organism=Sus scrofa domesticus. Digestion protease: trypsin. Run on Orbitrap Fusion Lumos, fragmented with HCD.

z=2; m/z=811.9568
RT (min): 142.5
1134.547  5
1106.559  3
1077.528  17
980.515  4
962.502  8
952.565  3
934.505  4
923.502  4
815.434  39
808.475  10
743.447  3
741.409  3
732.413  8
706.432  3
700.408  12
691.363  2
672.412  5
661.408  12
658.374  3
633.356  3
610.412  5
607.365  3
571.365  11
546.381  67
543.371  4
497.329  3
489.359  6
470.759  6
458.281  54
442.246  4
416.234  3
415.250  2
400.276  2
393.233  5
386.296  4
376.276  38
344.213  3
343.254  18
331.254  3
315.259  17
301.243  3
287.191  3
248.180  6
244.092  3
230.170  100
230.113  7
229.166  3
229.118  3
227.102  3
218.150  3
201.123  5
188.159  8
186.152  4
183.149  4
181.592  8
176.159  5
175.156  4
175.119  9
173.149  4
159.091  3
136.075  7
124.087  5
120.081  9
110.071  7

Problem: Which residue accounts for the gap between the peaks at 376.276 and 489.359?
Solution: A residue mass of 113.084, that of leucine or isoleucine (L/I), matches the observed gap of 113.083.

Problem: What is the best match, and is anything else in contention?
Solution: [TMT6plex]-IDLEDFN[Deamidated]GIK[TMT6plex]
Certainty: 0.99

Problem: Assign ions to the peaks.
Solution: 120.081 imm(F) | 201.123 int DL-CO | 229.118 int DL | 230.170 cleaved tag | 315.259 a1 | 343.254 b1 | 376.276 y1 | 458.281 b2 | 489.359 y2 | 543.371 a3 | 546.381 y3 | 571.365 b3 | 661.408 y4 | 672.412 a4 | 700.408 b4 | 808.475 y5 | 815.434 b5 | 923.502 y6 | 934.505 a6 | 962.502 b6 | 1077.528 b7 | 1106.559 a8 | 1134.547 b8

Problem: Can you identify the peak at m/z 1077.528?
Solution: mz=1077.528; ion=b7; description=the first 7 residues (IDLEDFN), charge 1+

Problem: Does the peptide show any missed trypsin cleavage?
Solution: No.